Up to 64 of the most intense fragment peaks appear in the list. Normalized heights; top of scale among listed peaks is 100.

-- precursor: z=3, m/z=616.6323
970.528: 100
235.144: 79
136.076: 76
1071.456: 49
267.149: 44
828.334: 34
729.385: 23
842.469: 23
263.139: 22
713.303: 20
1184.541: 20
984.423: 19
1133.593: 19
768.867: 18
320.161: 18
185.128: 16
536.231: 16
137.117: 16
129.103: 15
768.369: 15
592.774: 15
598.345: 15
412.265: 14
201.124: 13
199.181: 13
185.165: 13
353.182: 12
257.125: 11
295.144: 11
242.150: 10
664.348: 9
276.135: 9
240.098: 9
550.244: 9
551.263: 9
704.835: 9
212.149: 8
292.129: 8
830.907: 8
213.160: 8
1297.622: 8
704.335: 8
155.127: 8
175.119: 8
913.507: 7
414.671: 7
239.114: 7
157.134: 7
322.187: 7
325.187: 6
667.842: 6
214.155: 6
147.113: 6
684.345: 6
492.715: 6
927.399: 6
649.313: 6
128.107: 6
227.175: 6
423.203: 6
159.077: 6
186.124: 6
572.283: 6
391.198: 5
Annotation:
185.128	y1 +R(+10)
322.187	y2 +H
550.244	y3 +C(nem)
713.303	y4 +Y
828.334	y5 +D
414.671	y5^2
927.399	y6 +V
984.423	y7 +G
492.715	y7^2
1071.456	y8 +S
536.231	y8^2
1184.541	y9 +I
592.774	y9^2
1297.622	y10 +I
649.313	y10^2
295.144	b2 +FF
423.203	b3 +Q
551.263	b4 +Q
664.348	b5 +I
704.335	y11-H2O^2
704.835	y11-NH3^2
768.369	y12-H2O^2
768.867	y12-NH3^2
267.149	a2
199.181	int(II-CO)
201.124	int(IS)
214.155	int(QI-CO)
227.175	int(II)
242.150	int(QI)
257.125	int(QQ)
276.135	int(FQ)
136.076	imm(Y)
Ranking:
  FFQQIISGVDYC(nem)HR(+10) [confident, 99%]
Formula: C78[13C]6H120N18[15N]4O23S
Calculated monoisotopic mass: 1846.8700 Da
Mass error: +2.7 ppm
Intensity explained: 51%
Bond coverage: 12 of 13
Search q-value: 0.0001
Neutral mass: 1846.875 Da

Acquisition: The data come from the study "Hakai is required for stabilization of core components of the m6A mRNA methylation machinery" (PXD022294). The specimen is from Drosophila melanogaster. Cleaved with trypsin. The instrument was Q Exactive Plus, and the fragmentation method was HCD.